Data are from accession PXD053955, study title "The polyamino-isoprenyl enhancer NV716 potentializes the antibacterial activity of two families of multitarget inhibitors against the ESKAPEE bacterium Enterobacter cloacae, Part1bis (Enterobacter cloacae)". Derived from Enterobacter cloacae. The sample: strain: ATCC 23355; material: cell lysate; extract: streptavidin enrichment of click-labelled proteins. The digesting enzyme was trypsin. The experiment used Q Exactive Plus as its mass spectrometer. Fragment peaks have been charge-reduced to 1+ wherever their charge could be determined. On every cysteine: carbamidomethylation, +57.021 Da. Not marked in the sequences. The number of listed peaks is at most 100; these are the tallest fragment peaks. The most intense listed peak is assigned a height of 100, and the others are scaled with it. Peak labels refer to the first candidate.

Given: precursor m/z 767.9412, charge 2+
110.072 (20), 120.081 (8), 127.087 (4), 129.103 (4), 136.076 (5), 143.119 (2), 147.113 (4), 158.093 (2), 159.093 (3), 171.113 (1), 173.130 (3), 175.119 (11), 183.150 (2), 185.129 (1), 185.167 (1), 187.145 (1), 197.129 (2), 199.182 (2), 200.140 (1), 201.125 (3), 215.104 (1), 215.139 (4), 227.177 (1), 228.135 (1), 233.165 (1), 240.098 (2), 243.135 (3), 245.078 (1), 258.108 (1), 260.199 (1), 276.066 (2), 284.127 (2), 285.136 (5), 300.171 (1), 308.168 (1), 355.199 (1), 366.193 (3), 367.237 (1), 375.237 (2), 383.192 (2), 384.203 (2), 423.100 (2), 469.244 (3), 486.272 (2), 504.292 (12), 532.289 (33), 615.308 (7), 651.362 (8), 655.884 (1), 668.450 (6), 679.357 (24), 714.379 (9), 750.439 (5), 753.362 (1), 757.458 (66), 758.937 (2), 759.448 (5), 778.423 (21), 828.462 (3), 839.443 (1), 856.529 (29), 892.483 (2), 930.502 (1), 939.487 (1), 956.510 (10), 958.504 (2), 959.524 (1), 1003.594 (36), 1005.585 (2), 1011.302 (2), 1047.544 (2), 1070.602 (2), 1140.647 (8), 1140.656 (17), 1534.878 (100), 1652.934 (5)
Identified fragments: 175.119 = y(1) +R, 375.237 = y(3) +LS, 757.458 = y(7), 856.529 = y(8) +V, 1003.594 = y(9) +F, 1140.656 = y(10) +H, 655.884 = y(12)²⁺ +GL, 532.289 = b(5), 679.357 = b(6) +F, 778.423 = b(7) +V, 158.093 = y(1)-NH3, 197.129 = a(2), 504.292 = a(5), 651.362 = a(6), 758.937 = p-H2O²⁺, 1534.878 = p, 143.119 = internal IG-CO, 171.113 = internal IG, 173.130 = internal LS-CO, 185.129 = internal AI, 199.182 = internal IL-CO, 201.125 = internal LS, 227.177 = internal IL, 285.136 = internal HF, 384.203 = internal HFV, 110.072 = imm. H, 120.081 = imm. F
Plausible peptides:
1. [-17.0265]-QIGLHFVPTAILSR	high, 99%
Chemical formula: C72H115N19O18
Monoisotopic mass: 1533.8667 Da
Precursor neutral mass: 1533.868 Da
Residues whose order the peaks leave open: Q1-I2, G3-L4, P8-I11, L12-S13